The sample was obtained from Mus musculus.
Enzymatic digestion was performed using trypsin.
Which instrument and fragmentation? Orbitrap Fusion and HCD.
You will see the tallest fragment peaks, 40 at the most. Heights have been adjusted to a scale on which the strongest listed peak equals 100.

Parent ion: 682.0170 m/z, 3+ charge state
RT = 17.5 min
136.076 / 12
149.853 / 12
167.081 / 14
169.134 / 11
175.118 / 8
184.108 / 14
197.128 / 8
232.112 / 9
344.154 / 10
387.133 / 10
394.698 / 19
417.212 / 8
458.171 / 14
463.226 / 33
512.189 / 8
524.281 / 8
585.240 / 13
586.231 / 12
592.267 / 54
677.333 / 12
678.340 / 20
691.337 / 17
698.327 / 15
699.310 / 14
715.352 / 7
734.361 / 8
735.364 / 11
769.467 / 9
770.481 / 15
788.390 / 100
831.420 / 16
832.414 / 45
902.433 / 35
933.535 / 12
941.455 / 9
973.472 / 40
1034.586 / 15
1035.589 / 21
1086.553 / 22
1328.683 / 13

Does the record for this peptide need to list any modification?
Yep: a diglycine remnant of ubiquitin on K8.

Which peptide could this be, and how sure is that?
#1 QMSGAQIK(gg)IANPVEGSSGR [fairly confident]

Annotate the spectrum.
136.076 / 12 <n/a>
149.853 / 12 <n/a>
167.081 / 14 <n/a>
169.134 / 11 <internal PV-CO>
175.118 / 8 <y1>
184.108 / 14 <n/a>
197.128 / 8 <internal PV>
232.112 / 9 <n/a>
344.154 / 10 <internal SGAQ>
387.133 / 10 <b4-NH3>
394.698 / 19 <y8 2+>
417.212 / 8 <n/a>
458.171 / 14 <b5-NH3>
463.226 / 33 <y5>
512.189 / 8 <n/a>
524.281 / 8 <n/a>
585.240 / 13 <b6-H2O>
586.231 / 12 <b6-NH3>
592.267 / 54 <y6>
677.333 / 12 <n/a>
678.340 / 20 <n/a>
691.337 / 17 <y7>
698.327 / 15 <b7-H2O>
699.310 / 14 <b7-NH3>
715.352 / 7 <n/a>
734.361 / 8 <n/a>
735.364 / 11 <n/a>
769.467 / 9 <n/a>
770.481 / 15 <n/a>
788.390 / 100 <y8>
831.420 / 16 <n/a>
832.414 / 45 <n/a>
902.433 / 35 <y9>
933.535 / 12 <n/a>
941.455 / 9 <b8-NH3>
973.472 / 40 <y10>
1034.586 / 15 <n/a>
1035.589 / 21 <n/a>
1086.553 / 22 <y11>
1328.683 / 13 <y12>

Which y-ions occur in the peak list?
y1, y5, y6, y7, y8, y9, y10, y11 and y12.